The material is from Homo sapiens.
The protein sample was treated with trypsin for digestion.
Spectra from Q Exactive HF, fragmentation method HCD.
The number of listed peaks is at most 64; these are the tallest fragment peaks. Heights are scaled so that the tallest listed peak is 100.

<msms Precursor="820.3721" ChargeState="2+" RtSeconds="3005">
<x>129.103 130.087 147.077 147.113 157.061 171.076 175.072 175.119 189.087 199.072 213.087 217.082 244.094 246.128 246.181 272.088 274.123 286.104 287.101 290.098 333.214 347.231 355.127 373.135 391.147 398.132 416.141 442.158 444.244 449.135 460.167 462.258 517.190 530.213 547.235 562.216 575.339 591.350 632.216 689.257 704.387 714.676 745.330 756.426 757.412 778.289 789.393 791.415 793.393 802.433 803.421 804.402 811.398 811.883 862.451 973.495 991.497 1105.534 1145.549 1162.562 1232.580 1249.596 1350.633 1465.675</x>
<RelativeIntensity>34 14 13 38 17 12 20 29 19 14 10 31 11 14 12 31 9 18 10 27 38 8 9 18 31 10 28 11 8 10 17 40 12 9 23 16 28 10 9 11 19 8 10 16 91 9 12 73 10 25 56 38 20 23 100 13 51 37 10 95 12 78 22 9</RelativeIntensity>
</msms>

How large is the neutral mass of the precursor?
From (m/z − 1.00728) × 2 we get 1638.730 Da.

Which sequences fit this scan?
{"SSDTSGNEASEIESVK": "very high"}

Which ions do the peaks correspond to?
129.103 -> y1-H2O, 130.087 -> y1-NH3, 147.077 -> a2, 147.113 -> y1, 157.061 -> b2-H2O, 171.076 -> int TS-H2O, 175.072 -> b2, 189.087 -> int TS, 199.072 -> int DT-H2O, 217.082 -> int DT, 244.094 -> int NE, 246.181 -> y2, 272.088 -> b3-H2O, 290.098 -> b3, 333.214 -> y3, 373.135 -> b4-H2O, 391.147 -> b4, 444.244 -> y4-H2O, 460.167 -> b5-H2O, 462.258 -> y4, 517.190 -> b6-H2O, 575.339 -> y5, 632.216 -> b7-NH3, 704.387 -> y6, 778.289 -> b8, 791.415 -> y7, 862.451 -> y8, 973.495 -> y9-H2O, 991.497 -> y9, 1105.534 -> y10, 1145.549 -> y11-NH3, 1162.562 -> y11, 1232.580 -> y12-NH3, 1249.596 -> y12, 1350.633 -> y13, 1465.675 -> y14

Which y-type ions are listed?
y1, y2, y3, y4, y5, y6, y7, y8, y9, y10, y11, y12, y13 and y14.